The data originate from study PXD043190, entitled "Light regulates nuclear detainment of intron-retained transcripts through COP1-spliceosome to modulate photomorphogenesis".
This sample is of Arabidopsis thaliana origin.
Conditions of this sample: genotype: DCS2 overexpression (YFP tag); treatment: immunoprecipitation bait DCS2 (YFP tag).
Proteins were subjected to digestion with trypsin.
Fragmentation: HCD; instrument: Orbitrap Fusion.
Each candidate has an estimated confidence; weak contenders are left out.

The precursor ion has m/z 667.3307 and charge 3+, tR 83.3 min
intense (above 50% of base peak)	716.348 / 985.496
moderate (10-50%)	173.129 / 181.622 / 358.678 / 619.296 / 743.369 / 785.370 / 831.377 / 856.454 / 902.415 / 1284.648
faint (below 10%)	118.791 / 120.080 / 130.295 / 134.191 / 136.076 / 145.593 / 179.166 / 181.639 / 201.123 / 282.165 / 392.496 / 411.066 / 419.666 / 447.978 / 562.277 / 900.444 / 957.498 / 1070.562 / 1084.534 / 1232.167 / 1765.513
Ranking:
1. SLVGRDDLEIADPGSNWR: 99%
Modifications: none
Elemental formula: C85H134N26O30
Monoisotopic mass: 1998.9759 Da
Precursor mass error: -2.8 ppm
Bonds covered: 9 of 17
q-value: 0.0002
Source protein: Probable transmembrane GTPase FZO-like, chloroplastic (FZL, Q1KPV0)
Protein positions: 534-551
Termini: one end was not made by the enzyme
Interpreted peaks:
* 173.129 = a2
* 201.123 = b2
* 358.678 = y6++
* 562.277 = y4
* 619.296 = y5
* 716.348 = y6
* 743.369 = b7
* 831.377 = y7
* 856.454 = b8
* 900.444 = y16++
* 902.415 = y8
* 957.498 = a9
* 985.496 = b9
* 1284.648 = b12